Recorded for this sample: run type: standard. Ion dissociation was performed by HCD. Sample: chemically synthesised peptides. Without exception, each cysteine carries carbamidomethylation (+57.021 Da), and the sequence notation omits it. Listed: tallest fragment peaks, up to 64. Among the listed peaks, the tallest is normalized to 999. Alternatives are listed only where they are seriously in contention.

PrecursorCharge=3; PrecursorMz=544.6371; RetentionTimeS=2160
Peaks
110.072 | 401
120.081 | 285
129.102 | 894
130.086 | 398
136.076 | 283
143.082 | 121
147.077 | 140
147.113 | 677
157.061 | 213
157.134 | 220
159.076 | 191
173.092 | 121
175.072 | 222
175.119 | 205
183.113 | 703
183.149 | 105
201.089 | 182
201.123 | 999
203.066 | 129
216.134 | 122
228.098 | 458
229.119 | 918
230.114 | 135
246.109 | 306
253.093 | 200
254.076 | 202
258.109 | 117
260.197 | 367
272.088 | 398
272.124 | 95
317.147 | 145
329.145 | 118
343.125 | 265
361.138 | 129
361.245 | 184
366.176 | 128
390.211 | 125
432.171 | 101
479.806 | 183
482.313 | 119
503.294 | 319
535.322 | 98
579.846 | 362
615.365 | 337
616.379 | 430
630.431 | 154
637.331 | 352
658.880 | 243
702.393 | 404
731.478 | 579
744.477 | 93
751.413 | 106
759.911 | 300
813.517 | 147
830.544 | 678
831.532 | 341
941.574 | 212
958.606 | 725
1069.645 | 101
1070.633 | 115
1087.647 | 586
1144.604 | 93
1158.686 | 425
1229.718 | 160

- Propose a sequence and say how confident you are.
  LDSSAAEQVTRLTLK
Conf.: 99%

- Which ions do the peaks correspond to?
  a2 201.123
b2 229.119
y1-H2O 129.102
y8 958.606
y7 830.544
y1 147.113
y9 1087.647
y6 731.478
internal-SSA-H2O 228.098
y10 1158.686
y13++ 702.393
y1-NH3 130.086
y2 260.197
y10++ 579.846
y11++ 615.365
internal-SSA 246.109
y14++ 759.911
y12++ 658.880
internal-SS 175.072
internal-SS-H2O 157.061
y8-NH3 941.574
internal-SA 159.076
y3 361.245
y8++ 479.806
internal-AE 201.089
y11 1229.718
y5 630.431
y7-NH3 813.517
internal-SSAA 317.147
internal-SS-CO 147.077
internal-SAA 230.114
internal-DS 203.066
internal-DSSA 361.138
internal-AA 143.082
internal-AE-CO 173.092
internal-AEQ 329.145
internal-EQ 258.109
y9-H2O 1069.645
y9-H2O++ 535.322
internal-AAE 272.124

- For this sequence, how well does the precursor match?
  The calculated m/z comes out at 544.6369, for an error of +0.3 ppm.

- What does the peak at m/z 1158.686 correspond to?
  Peak at m/z 1158.686, assigned y10: the last 10 residues (AEQVTRLTLK), charge 1+.

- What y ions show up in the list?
  y1, y2, y3, y5, y6, y7, y8, y9, y10, y11, y12, y13 and y14.